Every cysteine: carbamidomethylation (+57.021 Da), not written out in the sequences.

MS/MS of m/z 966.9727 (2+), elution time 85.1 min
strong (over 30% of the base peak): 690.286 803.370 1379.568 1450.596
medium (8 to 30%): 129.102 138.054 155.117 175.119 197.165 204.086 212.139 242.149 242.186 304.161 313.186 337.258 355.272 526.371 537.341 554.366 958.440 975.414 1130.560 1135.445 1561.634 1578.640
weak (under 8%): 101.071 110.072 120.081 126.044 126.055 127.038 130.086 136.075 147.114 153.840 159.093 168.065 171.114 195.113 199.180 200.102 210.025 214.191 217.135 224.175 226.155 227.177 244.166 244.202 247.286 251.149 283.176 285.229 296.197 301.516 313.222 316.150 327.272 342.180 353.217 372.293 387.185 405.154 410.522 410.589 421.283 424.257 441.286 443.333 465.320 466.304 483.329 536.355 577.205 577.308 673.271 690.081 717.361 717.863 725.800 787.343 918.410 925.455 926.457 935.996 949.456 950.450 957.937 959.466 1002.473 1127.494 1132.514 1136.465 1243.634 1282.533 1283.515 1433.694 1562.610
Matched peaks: 101.071: Imm-Q | 120.081: Imm-F | 175.119: y(1) | 199.180: internal-LI-CO | 200.102: internal-QA | 214.191: a(2) | 224.175: b(2)-H2O | 227.177: internal-LI | 242.149: internal-IQ | 242.186: b(2) | 304.161: y(2) | 313.186: internal-IQA | 327.272: a(3) | 337.258: b(3)-H2O | 355.272: b(3) | 465.320: b(4)-H2O | 466.304: b(4)-NH3 | 483.329: b(4) | 526.371: a(5) | 536.355: b(5)-H2O | 537.341: b(5)-NH3 | 554.366: b(5) | 577.205: internal-PFCGD | 673.271: y(5)-NH3 | 690.286: y(5) | 725.800: y(12) 2+ | 803.370: y(6) | 918.410: y(7) | 958.440: parent-NH3 2+ | 975.414: y(8) | 1130.560: b(10) | 1135.445: y(9) | 1243.634: b(11) | 1282.533: y(10) | 1379.568: y(11) | 1450.596: y(12) | 1561.634: y(13)-NH3 | 1578.640: y(13)
Likeliest peptide: KLIQAPFCGDIPCEER
Estimated probability: 99%
PTMs: only the fixed ones
Chemical formula: C83H133N23O26S2
Calculated mass: 1931.9234 Da
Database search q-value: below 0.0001
Protein match: proline--tRNA ligase (DPMN_099582, A0A9D4LEA6)
Protein positions: 118-133
Neutral mass: 1931.931 Da

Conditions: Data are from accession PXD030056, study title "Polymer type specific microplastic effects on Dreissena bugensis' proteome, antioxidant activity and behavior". The biological material was derived from Dreissena rostriformis bugensis. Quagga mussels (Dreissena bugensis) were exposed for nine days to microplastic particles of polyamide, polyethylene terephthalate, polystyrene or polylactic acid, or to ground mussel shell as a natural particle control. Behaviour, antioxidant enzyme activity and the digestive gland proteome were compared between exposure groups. The peptides come from proteins digested with trypsin. MS instrument: Q Exactive HF-X.